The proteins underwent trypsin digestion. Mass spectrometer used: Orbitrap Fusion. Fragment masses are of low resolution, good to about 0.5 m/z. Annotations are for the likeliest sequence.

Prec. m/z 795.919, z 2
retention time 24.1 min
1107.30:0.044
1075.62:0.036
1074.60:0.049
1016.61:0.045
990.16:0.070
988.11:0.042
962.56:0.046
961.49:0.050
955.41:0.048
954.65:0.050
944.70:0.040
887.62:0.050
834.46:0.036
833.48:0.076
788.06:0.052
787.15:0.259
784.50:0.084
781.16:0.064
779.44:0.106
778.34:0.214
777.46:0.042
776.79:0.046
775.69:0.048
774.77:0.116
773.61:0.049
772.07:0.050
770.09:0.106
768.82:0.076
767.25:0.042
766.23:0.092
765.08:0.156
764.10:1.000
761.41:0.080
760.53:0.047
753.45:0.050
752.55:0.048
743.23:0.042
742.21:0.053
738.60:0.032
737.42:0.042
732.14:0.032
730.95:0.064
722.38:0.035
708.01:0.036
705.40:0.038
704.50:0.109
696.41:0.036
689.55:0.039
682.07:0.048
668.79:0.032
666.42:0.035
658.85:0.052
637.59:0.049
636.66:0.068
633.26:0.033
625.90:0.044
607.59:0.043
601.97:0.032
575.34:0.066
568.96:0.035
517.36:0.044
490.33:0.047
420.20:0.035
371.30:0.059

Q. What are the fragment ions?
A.
m/z 371.30: y3 +PVR
m/z 575.34: y5 +GF
m/z 704.50: y6 +E
m/z 833.48: y7 +E
m/z 961.49: y8 +K
m/z 1074.60: y9 +L
m/z 517.36: b5
m/z 887.62: b8 +LKE
m/z 1016.61: b9 +E
m/z 787.15: p-H2O²⁺
m/z 705.40: y6+i
m/z 834.46: y7+i
m/z 1075.62: y9+i

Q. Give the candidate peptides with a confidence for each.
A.
1. ALM[Oxidation]NALKEEGFPVR [0.99]

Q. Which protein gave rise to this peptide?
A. Leucine-rich PPR motif-containing protein, mitochondrial (LRPPRC, F6YN63), residues 426 to 439.

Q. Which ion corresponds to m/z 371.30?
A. Identity of m/z 371.30: y3 - the last 3 residues (PVR), charge 1+.

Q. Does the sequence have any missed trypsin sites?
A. The peptide has 1, after K7.